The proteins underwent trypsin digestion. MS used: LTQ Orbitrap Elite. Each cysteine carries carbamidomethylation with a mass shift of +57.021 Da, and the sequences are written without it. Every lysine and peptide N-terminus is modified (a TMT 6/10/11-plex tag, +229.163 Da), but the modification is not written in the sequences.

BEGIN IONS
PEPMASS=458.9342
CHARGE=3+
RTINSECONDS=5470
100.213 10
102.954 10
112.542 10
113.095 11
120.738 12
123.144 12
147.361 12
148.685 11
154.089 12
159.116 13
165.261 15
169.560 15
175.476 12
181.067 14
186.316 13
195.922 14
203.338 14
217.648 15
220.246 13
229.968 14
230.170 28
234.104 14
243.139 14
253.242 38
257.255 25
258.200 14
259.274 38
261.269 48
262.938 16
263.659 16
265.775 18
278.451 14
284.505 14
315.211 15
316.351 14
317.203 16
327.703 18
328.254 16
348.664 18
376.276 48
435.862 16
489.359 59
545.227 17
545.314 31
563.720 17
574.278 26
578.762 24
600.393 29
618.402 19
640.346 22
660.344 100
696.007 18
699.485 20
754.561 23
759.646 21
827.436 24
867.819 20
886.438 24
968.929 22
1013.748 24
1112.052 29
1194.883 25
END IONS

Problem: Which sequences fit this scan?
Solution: SVEDPELK
How sure: confident

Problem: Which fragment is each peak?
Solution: y1 (376.28) | y2 (489.36) | y3 (618.40) | b1 (317.20) | b3 (545.31) | b4 (660.34) | b6 (886.44) | y3-H2O (600.39) | intact tag (230.17)